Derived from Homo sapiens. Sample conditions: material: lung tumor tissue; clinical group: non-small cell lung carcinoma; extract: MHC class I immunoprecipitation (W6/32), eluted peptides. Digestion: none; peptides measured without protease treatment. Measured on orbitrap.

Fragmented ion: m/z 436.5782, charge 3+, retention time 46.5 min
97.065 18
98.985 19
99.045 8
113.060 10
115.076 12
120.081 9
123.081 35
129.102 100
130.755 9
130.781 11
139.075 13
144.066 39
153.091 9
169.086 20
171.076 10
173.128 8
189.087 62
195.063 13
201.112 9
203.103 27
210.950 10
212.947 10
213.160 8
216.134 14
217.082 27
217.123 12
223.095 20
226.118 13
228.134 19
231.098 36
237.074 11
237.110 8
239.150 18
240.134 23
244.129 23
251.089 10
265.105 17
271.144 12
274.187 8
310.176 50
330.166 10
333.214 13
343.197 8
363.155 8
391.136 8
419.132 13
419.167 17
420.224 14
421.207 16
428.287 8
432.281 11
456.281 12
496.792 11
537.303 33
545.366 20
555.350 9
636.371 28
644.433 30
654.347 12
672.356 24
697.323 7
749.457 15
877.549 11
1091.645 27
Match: DTVDKIVVQKY - 99%
Precursor mass error: -0.4 ppm
Intensity explained: 30%
Bond coverage: 7 of 10
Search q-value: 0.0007
Organism: Homo sapiens
Precursor neutral mass: 1306.713 Da
Residues the ladder does not order: D1-T2, V8-Q9, K10-Y11
Fragment ions:
97.065 18 none
98.985 19 none
99.045 8 none
113.060 10 none
115.076 12 none
120.081 9 none
123.081 35 none
129.102 100 none
130.755 9 none
130.781 11 none
139.075 13 none
144.066 39 none
153.091 9 none
169.086 20 none
171.076 10 none
173.128 8 none
189.087 62 a2
195.063 13 none
201.112 9 none
203.103 27 none
210.950 10 none
212.947 10 none
213.160 8 none
216.134 14 none
217.082 27 b2
217.123 12 none
223.095 20 none
226.118 13 none
228.134 19 none
231.098 36 none
237.074 11 none
237.110 8 none
239.150 18 none
240.134 23 none
244.129 23 none
251.089 10 none
265.105 17 none
271.144 12 none
274.187 8 none
310.176 50 y2
330.166 10 none
333.214 13 none
343.197 8 internal VDK
363.155 8 none
391.136 8 none
419.132 13 none
419.167 17 none
420.224 14 y3-H2O
421.207 16 y3-NH3
428.287 8 none
432.281 11 none
456.281 12 internal VDKI
496.792 11 y8^2+
537.303 33 y4
545.366 20 none
555.350 9 none
636.371 28 y5
644.433 30 none
654.347 12 b6-H2O
672.356 24 b6
697.323 7 none
749.457 15 y6
877.549 11 y7
1091.645 27 y9